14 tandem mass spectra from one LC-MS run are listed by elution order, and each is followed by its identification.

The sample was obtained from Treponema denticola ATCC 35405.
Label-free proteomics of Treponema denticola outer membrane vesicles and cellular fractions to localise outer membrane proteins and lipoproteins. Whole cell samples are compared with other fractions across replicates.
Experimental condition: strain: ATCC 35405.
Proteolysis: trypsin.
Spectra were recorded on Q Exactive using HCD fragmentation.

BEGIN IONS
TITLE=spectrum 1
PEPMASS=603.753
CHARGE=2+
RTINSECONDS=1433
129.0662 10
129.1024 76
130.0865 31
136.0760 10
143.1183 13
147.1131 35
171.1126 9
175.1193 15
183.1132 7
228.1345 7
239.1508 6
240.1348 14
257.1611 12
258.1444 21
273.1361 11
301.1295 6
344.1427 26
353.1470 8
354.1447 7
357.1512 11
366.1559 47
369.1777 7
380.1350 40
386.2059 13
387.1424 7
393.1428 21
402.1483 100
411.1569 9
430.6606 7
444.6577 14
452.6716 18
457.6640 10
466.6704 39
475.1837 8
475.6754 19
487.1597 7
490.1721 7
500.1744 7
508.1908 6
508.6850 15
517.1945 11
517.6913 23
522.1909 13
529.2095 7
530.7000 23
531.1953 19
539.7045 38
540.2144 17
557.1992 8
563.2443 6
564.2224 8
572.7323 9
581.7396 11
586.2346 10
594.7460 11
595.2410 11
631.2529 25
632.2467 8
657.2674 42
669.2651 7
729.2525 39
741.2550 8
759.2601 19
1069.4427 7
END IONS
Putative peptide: HYIDDDESGR (prob. 0.90)
Assignments: 175.1193 [y1] | 563.2443 [y5] | 1069.4427 [y9] | 301.1295 [b2] | 273.1361 [a2] | 594.7460 [precursor-H2O++] | 595.2410 [precursor-NH3++] | 136.0760 [imm Y]

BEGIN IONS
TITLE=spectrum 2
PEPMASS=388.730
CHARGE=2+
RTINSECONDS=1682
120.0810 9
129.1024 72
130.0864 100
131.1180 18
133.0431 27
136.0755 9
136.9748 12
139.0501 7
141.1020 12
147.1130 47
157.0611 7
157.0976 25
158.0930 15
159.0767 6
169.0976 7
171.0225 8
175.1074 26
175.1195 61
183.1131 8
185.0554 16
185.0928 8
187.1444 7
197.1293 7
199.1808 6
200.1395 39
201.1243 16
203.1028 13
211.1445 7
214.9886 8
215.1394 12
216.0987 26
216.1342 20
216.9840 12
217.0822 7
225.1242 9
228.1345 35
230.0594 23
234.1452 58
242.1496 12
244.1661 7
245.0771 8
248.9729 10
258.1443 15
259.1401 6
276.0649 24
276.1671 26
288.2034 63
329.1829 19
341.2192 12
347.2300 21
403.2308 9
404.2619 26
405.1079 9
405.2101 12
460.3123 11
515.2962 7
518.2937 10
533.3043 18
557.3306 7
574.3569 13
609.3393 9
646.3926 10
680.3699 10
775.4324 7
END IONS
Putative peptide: TTNLISK (prob. 0.99)
Assignments: 147.1130 [y1] | 234.1452 [y2] | 347.2300 [y3] | 460.3123 [y4] | 574.3569 [y5] | 203.1028 [b2] | 129.1024 [y1-H2O] | 130.0864 [y1-NH3] | 216.1342 [y2-H2O] | 557.3306 [y5-NH3] | 185.0928 [b2-H2O] | 175.1074 [a2] | 329.1829 [internal TNL] | 341.2192 [internal NLI]
Probable second peptide in the scan: LC(cam)DELETRK/3 at m/z 388.53, with 404.2619 [y3] | 533.3043 [y4] | 646.3926 [y5] | 775.4324 [y6]

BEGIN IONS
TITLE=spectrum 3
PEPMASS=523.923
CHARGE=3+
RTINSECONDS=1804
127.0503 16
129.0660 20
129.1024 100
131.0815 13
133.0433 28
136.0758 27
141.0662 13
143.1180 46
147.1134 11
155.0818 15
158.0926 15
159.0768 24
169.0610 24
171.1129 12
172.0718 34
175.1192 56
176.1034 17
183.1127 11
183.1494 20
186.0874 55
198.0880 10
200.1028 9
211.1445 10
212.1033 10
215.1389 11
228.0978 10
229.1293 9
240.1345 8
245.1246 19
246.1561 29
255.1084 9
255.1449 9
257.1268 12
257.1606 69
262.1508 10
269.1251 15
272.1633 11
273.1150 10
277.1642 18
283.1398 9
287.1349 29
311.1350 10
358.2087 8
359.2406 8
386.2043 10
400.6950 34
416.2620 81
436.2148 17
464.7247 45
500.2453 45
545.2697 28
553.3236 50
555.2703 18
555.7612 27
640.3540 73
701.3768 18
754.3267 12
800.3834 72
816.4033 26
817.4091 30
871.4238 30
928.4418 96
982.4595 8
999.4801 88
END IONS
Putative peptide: GGGLTGQAGAC(cam)SHGIAR (prob. 0.99)
Assignments: 175.1192 [y1] | 246.1561 [y2] | 359.2406 [y3] | 416.2620 [y4] | 553.3236 [y5] | 277.1642 [y5++] | 640.3540 [y6] | 800.3834 [y7] | 400.6950 [y7++] | 871.4238 [y8] | 436.2148 [y8++] | 928.4418 [y9] | 464.7247 [y9++] | 999.4801 [y10] | 500.2453 [y10++] | 172.0718 [b3] | 386.2043 [b5] | 158.0926 [y1-NH3] | 229.1293 [y2-NH3] | 982.4595 [y10-NH3] | 555.2703 [y11-H2O++] | 555.7612 [y11-NH3++] | 358.2087 [a5] | 129.0660 [internal AG] | 131.0815 [internal TG-CO] | 141.0662 [internal TG-H2O] | 143.1180 [internal GL-CO] | 159.0768 [internal TG] | 171.1129 [internal GL] | 186.0874 [internal GQ] | 200.1028 [internal QA] | 215.1389 [internal LT] | 257.1268 [internal GQA] | 269.1251 [internal TGQ-H2O] | 272.1633 [internal GLT] | 287.1349 [internal TGQ] | 133.0433 [imm C(cam)]

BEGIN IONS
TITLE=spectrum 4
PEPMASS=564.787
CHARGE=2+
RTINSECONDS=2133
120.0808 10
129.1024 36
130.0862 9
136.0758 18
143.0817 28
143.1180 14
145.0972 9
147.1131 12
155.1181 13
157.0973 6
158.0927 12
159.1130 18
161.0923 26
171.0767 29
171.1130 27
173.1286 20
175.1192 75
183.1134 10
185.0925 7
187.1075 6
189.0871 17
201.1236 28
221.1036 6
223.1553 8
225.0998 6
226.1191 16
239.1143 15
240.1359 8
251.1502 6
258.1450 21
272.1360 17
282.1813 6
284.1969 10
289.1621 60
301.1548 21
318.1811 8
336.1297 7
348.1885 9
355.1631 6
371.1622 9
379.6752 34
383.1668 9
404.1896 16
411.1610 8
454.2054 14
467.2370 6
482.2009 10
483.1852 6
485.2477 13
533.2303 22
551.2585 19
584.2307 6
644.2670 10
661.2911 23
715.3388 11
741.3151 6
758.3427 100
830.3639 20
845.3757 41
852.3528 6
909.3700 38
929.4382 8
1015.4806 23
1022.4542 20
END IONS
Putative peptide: LGLSPQENDR (prob. 0.98)
Assignments: 175.1192 [y1] | 404.1896 [y3] | 533.2303 [y4] | 661.2911 [y5] | 758.3427 [y6] | 379.6752 [y6++] | 845.3757 [y7] | 1015.4806 [y9] | 171.1130 [b2] | 284.1969 [b3] | 158.0927 [y1-NH3] | 272.1360 [y2-H2O] | 644.2670 [y5-NH3] | 741.3151 [y6-NH3] | 371.1622 [y6-NH3++] | 143.1180 [a2] | 240.1359 [internal GLS-H2O] | 258.1450 [internal GLS] | 355.1631 [internal PQE] | 584.2307 [internal PQEND]

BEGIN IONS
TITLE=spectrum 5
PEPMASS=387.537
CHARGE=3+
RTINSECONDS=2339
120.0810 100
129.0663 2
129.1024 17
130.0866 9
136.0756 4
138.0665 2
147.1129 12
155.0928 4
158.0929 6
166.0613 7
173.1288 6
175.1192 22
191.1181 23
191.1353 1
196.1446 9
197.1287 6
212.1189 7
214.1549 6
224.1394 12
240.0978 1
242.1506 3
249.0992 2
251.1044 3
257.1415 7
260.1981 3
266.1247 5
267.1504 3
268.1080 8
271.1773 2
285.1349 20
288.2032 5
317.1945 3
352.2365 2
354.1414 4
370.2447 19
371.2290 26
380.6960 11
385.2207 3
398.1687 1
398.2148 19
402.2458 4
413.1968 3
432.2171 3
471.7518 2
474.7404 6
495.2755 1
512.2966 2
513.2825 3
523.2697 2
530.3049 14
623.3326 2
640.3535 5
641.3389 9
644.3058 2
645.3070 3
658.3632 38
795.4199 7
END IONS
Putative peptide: AFFHQQNLR (prob. 0.99)
Assignments: 175.1192 [y1] | 288.2032 [y2] | 402.2458 [y3] | 530.3049 [y4] | 658.3632 [y5] | 795.4199 [y6] | 398.2148 [y6++] | 471.7518 [y7++] | 158.0929 [y1-NH3] | 271.1773 [y2-NH3] | 385.2207 [y3-NH3] | 512.2966 [y4-H2O] | 513.2825 [y4-NH3] | 257.1415 [y4-NH3++] | 641.3389 [y5-NH3] | 191.1181 [a2] | 266.1247 [internal HQ] | 285.1349 [internal FH] | 413.1968 [internal FHQ] | 120.0810 [imm F]

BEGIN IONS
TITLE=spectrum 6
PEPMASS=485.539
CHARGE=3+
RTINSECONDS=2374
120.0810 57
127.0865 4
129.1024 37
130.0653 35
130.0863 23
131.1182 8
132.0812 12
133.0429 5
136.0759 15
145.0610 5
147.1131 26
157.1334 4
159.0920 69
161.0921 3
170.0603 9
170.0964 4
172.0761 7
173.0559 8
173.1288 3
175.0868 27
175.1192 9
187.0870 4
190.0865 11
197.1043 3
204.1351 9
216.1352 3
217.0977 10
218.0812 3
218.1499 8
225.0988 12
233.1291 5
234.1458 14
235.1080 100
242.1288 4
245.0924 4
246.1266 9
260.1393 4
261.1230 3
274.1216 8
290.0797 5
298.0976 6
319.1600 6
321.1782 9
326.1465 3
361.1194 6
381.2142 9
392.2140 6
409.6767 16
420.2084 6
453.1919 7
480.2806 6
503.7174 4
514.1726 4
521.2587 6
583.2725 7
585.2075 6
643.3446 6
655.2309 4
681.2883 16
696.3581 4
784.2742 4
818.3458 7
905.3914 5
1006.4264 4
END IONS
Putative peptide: DFWTSHC(cam)EASSK (prob. 0.99)
Assignments: 147.1131 [y1] | 234.1458 [y2] | 321.1782 [y3] | 161.0921 [y3++] | 392.2140 [y4] | 521.2587 [y5] | 681.2883 [y6] | 818.3458 [y7] | 409.6767 [y7++] | 453.1919 [y8++] | 1006.4264 [y9] | 503.7174 [y9++] | 129.1024 [y1-H2O] | 130.0863 [y1-NH3] | 216.1352 [y2-H2O] | 245.0924 [b2-H2O] | 235.1080 [a2] | 197.1043 [internal SH-CO] | 225.0988 [internal SH] | 290.0797 [internal C(cam)E] | 298.0976 [internal HC(cam)] | 326.1465 [internal TSH] | 361.1194 [internal C(cam)EA] | 514.1726 [internal SHC(cam)E] | 120.0810 [imm F] | 133.0429 [imm C(cam)] | 159.0920 [imm W]

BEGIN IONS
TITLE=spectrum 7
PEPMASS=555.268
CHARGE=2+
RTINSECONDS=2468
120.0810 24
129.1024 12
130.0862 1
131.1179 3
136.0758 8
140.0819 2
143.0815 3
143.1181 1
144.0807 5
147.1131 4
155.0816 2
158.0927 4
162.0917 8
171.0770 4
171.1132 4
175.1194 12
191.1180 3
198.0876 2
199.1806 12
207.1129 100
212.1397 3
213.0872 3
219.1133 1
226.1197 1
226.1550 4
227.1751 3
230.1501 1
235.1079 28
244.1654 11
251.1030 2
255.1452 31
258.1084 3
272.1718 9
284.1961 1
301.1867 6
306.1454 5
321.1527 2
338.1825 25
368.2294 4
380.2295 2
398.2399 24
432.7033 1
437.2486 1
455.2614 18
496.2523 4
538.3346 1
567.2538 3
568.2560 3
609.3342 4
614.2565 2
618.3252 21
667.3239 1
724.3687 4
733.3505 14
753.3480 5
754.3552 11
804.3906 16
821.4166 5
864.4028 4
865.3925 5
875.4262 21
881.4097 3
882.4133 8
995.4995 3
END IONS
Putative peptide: SFAADYGPGPK (prob. 0.99)
Assignments: 147.1131 [y1] | 244.1654 [y2] | 301.1867 [y3] | 398.2399 [y4] | 455.2614 [y5] | 618.3252 [y6] | 733.3505 [y7] | 804.3906 [y8] | 875.4262 [y9] | 235.1079 [b2] | 306.1454 [b3] | 129.1024 [y1-H2O] | 130.0862 [y1-NH3] | 226.1550 [y2-H2O] | 380.2295 [y4-H2O] | 207.1129 [a2] | 143.0815 [internal AA] | 155.0816 [internal GP] | 191.1180 [internal FA-CO] | 219.1133 [internal FA] | 258.1084 [internal AAD] | 120.0810 [imm F] | 136.0758 [imm Y]

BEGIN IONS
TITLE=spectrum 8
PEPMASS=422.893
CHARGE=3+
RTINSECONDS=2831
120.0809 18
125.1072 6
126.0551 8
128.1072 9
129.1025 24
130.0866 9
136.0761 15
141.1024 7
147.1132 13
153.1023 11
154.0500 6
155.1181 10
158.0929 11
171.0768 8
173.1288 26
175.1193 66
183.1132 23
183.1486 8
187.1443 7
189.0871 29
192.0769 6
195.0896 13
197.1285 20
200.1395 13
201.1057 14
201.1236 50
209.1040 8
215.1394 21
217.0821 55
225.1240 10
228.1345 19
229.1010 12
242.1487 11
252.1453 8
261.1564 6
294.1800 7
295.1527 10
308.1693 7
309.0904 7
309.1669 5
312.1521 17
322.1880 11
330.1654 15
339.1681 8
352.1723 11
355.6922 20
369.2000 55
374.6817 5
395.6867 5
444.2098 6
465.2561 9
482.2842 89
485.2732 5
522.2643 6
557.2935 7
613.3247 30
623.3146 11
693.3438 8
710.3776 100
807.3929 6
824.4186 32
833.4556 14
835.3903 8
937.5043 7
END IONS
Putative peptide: LSEINPMLGHR (prob. 0.99)
Assignments: 175.1193 [y1] | 369.2000 [y3] | 482.2842 [y4] | 613.3247 [y5] | 710.3776 [y6] | 355.6922 [y6++] | 824.4186 [y7] | 937.5043 [y8] | 201.1236 [b2] | 330.1654 [b3] | 557.2935 [b5] | 158.0929 [y1-NH3] | 295.1527 [y2-NH3] | 352.1723 [y3-NH3] | 465.2561 [y4-NH3] | 807.3929 [y7-NH3] | 183.1132 [b2-H2O] | 312.1521 [b3-H2O] | 173.1288 [a2] | 189.0871 [internal SE-CO] | 195.0896 [internal GH] | 200.1395 [internal IN-CO] | 201.1057 [internal PM-CO] | 217.0821 [internal SE] | 228.1345 [internal IN] | 229.1010 [internal PM] | 308.1693 [internal LGH] | 444.2098 [internal SEIN]

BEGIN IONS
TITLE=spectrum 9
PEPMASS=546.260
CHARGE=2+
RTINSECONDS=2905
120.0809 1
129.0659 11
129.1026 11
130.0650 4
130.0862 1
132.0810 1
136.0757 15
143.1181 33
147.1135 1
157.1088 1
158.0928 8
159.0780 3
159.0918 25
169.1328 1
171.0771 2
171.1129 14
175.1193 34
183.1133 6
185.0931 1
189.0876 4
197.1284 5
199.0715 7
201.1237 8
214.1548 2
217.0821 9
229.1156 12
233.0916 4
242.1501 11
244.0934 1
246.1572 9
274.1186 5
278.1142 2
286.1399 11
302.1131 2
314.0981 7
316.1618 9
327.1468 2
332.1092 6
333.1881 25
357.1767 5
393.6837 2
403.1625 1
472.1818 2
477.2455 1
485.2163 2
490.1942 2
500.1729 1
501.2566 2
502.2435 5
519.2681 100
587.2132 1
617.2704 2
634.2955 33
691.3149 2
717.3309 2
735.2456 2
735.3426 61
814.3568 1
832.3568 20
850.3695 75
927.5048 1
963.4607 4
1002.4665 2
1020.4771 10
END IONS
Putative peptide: AGLDTDWSAR (prob. 0.99)
Assignments: 175.1193 [y1] | 246.1572 [y2] | 333.1881 [y3] | 519.2681 [y4] | 634.2955 [y5] | 735.3426 [y6] | 850.3695 [y7] | 963.4607 [y8] | 1020.4771 [y9] | 129.0659 [b2] | 242.1501 [b3] | 357.1767 [b4] | 157.1088 [y1-H2O] | 158.0928 [y1-NH3] | 316.1618 [y3-NH3] | 501.2566 [y4-H2O] | 502.2435 [y4-NH3] | 617.2704 [y5-NH3] | 717.3309 [y6-H2O] | 832.3568 [y7-H2O] | 1002.4665 [y9-H2O] | 214.1548 [a3] | 143.1181 [internal GL-CO] | 159.0780 [internal SA] | 171.1129 [internal GL] | 189.0876 [internal DT-CO] | 199.0715 [internal DT-H2O] | 217.0821 [internal DT] | 274.1186 [internal WS] | 286.1399 [internal GLD] | 302.1131 [internal DW] | 314.0981 [internal DTD-H2O] | 332.1092 [internal DTD] | 403.1625 [internal TDW] | 490.1942 [internal TDWS] | 159.0918 [imm W]

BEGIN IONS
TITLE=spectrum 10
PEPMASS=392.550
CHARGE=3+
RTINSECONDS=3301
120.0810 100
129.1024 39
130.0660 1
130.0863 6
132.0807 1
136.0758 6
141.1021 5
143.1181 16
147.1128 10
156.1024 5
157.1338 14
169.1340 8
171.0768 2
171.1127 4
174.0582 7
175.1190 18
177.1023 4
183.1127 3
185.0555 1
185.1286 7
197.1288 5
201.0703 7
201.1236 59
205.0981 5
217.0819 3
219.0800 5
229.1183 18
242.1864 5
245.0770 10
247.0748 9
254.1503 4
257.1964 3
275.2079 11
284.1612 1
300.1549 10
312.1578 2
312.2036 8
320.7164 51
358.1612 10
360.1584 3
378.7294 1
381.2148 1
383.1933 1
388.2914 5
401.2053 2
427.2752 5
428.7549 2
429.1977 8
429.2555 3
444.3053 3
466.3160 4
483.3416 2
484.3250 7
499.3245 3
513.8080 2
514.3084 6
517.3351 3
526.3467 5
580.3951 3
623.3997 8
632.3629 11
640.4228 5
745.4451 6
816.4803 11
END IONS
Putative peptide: MDIALDELKK (prob. 0.90)
Assignments: 147.1128 [y1] | 275.2079 [y2] | 388.2914 [y3] | 517.3351 [y4] | 632.3629 [y5] | 745.4451 [y6] | 816.4803 [y7] | 247.0748 [b2] | 360.1584 [b3] | 129.1024 [y1-H2O] | 130.0863 [y1-NH3] | 257.1964 [y2-H2O] | 499.3245 [y4-H2O] | 219.0800 [a2]

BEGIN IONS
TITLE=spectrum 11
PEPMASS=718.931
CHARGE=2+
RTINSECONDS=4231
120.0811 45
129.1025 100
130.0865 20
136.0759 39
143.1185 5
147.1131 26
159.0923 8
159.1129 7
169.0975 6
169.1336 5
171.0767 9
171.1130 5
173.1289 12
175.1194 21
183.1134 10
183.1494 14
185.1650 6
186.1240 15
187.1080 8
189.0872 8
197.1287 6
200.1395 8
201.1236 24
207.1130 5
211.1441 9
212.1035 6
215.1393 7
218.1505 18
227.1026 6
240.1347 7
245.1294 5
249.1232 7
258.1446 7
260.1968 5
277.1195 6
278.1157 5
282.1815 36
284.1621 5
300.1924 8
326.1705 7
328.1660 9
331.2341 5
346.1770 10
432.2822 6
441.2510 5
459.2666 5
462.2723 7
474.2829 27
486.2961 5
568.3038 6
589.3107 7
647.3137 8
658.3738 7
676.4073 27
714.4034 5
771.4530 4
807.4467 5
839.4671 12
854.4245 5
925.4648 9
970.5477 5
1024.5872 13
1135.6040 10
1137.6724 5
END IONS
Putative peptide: LSVLGKYPFTIAK (prob. 0.99)
Assignments: 147.1131 [y1] | 218.1505 [y2] | 331.2341 [y3] | 432.2822 [y4] | 676.4073 [y6] | 839.4671 [y7] | 1024.5872 [y9] | 1137.6724 [y10] | 201.1236 [b2] | 300.1924 [b3] | 129.1025 [y1-H2O] | 130.0865 [y1-NH3] | 200.1395 [y2-H2O] | 183.1134 [b2-H2O] | 282.1815 [b3-H2O] | 173.1289 [a2] | 143.1185 [internal LG-CO] | 159.1129 [internal SV-CO] | 169.0975 [internal SV-H2O] | 171.1130 [internal LG] | 186.1240 [internal GK] | 187.1080 [internal SV] | 197.1287 [internal TI-H2O] | 215.1393 [internal TI] | 245.1294 [internal PF] | 249.1232 [internal FT] | 328.1660 [internal PFT-H2O] | 346.1770 [internal PFT] | 462.2723 [internal LGKY] | 120.0811 [imm F] | 136.0759 [imm Y]

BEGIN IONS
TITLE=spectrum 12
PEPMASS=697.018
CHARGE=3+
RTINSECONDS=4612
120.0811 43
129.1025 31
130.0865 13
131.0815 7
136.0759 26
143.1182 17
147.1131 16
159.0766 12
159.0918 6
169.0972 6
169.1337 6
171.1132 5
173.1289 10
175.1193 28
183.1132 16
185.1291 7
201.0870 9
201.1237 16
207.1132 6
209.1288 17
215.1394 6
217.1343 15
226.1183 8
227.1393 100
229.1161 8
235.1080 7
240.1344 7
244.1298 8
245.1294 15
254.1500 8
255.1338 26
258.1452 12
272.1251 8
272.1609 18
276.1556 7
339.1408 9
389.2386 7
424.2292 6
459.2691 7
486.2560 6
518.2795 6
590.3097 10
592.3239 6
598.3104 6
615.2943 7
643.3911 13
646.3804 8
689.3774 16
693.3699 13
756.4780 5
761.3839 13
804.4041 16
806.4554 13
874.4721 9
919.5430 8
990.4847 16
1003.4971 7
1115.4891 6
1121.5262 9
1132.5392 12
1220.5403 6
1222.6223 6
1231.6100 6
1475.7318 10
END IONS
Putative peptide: ISAAEAAPFVEELYNTAHR (prob. 0.99)
Assignments: 175.1193 [y1] | 598.3104 [y5] | 1003.4971 [y8] | 1132.5392 [y9] | 1231.6100 [y10] | 1475.7318 [y12] | 201.1237 [b2] | 272.1609 [b3] | 183.1132 [b2-H2O] | 254.1500 [b3-H2O] | 173.1289 [a2] | 240.1344 [internal AAP] | 272.1251 [internal AAE] | 120.0811 [imm F] | 136.0759 [imm Y]

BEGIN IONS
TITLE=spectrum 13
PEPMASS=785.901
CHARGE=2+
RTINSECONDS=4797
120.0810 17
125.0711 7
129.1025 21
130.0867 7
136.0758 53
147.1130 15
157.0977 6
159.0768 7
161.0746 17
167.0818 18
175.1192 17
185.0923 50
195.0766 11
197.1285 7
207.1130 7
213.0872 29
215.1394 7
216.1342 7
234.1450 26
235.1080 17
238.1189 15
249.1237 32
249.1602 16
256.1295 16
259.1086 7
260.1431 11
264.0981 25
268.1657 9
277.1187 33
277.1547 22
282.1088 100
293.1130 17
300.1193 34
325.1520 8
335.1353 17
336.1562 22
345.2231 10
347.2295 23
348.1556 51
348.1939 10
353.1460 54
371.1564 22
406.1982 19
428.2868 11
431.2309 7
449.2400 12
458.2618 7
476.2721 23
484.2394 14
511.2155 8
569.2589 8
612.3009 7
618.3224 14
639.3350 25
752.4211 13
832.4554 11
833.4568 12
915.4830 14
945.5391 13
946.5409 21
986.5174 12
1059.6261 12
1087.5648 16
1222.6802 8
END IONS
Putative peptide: DPSALTAYLYELSK (prob. 0.99)
Assignments: 147.1130 [y1] | 234.1450 [y2] | 347.2295 [y3] | 476.2721 [y4] | 639.3350 [y5] | 752.4211 [y6] | 915.4830 [y7] | 986.5174 [y8] | 1087.5648 [y9] | 213.0872 [b2] | 300.1193 [b3] | 371.1564 [b4] | 484.2394 [b5] | 129.1025 [y1-H2O] | 130.0867 [y1-NH3] | 216.1342 [y2-H2O] | 458.2618 [y4-H2O] | 449.2400 [y7-H2O++] | 195.0766 [b2-H2O] | 282.1088 [b3-H2O] | 353.1460 [b4-H2O] | 185.0923 [a2] | 159.0768 [internal SA] | 197.1285 [internal LT-H2O] | 207.1130 [internal AY-CO] | 215.1394 [internal LT] | 235.1080 [internal AY] | 238.1189 [internal PSA-H2O] | 249.1602 [internal YL-CO] | 256.1295 [internal PSA] | 277.1547 [internal YL] | 293.1130 [internal YE] | 336.1562 [internal TAY] | 348.1939 [internal AYL] | 406.1982 [internal LYE] | 569.2589 [internal YLYE] | 136.0758 [imm Y]

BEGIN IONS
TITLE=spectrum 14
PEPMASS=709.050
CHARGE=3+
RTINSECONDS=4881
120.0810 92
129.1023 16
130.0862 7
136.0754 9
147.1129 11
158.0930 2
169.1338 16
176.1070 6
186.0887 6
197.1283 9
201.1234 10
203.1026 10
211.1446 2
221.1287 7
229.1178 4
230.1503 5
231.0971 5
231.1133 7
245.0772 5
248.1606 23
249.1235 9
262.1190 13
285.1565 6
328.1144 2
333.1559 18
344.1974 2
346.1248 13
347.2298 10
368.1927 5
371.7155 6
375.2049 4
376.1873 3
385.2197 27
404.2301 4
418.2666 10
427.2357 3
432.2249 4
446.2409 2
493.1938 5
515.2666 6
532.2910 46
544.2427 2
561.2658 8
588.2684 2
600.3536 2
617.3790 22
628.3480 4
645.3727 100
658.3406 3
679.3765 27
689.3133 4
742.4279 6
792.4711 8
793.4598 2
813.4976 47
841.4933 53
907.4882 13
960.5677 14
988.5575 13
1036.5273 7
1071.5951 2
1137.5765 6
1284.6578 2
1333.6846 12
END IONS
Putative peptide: RIDFLPVFTEDIFNAVTK (prob. 0.99)
Assignments: 147.1129 [y1] | 248.1606 [y2] | 347.2298 [y3] | 418.2666 [y4] | 679.3765 [y6] | 792.4711 [y7] | 907.4882 [y8] | 1036.5273 [y9] | 1137.5765 [y10] | 1284.6578 [y11] | 385.2197 [b3] | 532.2910 [b4] | 645.3727 [b5] | 742.4279 [b6] | 371.7155 [b6++] | 841.4933 [b7] | 988.5575 [b8] | 1333.6846 [b11] | 129.1023 [y1-H2O] | 130.0862 [y1-NH3] | 230.1503 [y2-H2O] | 201.1234 [y4-NH3++] | 368.1927 [b3-NH3] | 515.2666 [b4-NH3] | 628.3480 [b5-NH3] | 1071.5951 [b9-H2O] | 658.3406 [b11-H2O++] | 617.3790 [a5] | 813.4976 [a7] | 960.5677 [a8] | 158.0930 [internal NA-CO] | 169.1338 [internal PV-CO] | 186.0887 [internal NA] | 197.1283 [internal PV] | 203.1026 [internal TE-CO] | 211.1446 [internal LP] | 221.1287 [internal FT-CO] | 229.1178 [internal ID] | 231.0971 [internal TE] | 231.1133 [internal FT-H2O] | 245.0772 [internal ED] | 249.1235 [internal FT] | 262.1190 [internal FN] | 285.1565 [internal NAV] | 328.1144 [internal TED-H2O] | 333.1559 [internal FNA] | 344.1974 [internal PVF] | 346.1248 [internal TED] | 375.2049 [internal IFN] | 376.1873 [internal IDF] | 432.2249 [internal FNAV] | 446.2409 [internal IFNA] | 493.1938 [internal FTED] | 689.3133 [internal PVFTED] | 120.0810 [imm F]